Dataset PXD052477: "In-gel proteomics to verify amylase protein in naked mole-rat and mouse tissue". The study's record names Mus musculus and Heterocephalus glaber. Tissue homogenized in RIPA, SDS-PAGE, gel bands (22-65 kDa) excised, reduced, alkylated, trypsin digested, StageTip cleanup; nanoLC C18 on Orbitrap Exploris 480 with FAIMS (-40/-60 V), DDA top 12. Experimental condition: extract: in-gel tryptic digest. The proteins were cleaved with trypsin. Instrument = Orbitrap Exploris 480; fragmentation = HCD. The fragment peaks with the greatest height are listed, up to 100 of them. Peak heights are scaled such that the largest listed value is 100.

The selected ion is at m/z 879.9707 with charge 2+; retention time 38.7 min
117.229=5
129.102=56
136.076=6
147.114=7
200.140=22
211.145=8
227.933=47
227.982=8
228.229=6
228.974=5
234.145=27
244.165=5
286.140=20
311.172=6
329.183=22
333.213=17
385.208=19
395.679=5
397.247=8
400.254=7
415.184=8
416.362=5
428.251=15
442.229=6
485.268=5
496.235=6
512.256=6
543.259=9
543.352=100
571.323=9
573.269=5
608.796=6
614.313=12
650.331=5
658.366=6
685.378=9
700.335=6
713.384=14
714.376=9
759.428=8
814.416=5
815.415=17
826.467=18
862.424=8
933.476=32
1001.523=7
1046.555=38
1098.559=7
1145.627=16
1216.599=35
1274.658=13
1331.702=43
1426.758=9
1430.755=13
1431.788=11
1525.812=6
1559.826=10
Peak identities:
m/z 129.102: y1-H2O
m/z 147.114: y1
m/z 200.140: b2
m/z 211.145: int. PL
m/z 234.145: y2
m/z 286.140: int. EVG
m/z 311.172: b3-H2O
m/z 329.183: b3
m/z 333.213: y3
m/z 385.208: int. VGEV
m/z 397.247: int. PLVS
m/z 400.254: a4
m/z 415.184: int. EVGE
m/z 428.251: b4
m/z 485.268: b5
m/z 543.352: y5
m/z 608.796: b11 2+
m/z 614.313: b6
m/z 658.366: y6
m/z 713.384: b7
m/z 759.428: y7
m/z 826.467: b8
m/z 933.476: y8
m/z 1046.555: y9
m/z 1145.627: y10
m/z 1216.599: b11
m/z 1274.658: y11
m/z 1331.702: y12
m/z 1430.755: y13
m/z 1525.812: b14
m/z 1559.826: y14
Proposed sequence: AKEVGEVLC[+71.0371]TDPLVSK
Estimated probability: 90%
Runners-up: none found
Chemical formula: C76H131N19O26S
Monoisotopic mass: 1757.9233 Da
Error: +2.0 ppm
Share of listed intensity explained: 73%
Bond coverage: 13 of 15
Neutral mass: 1757.927 Da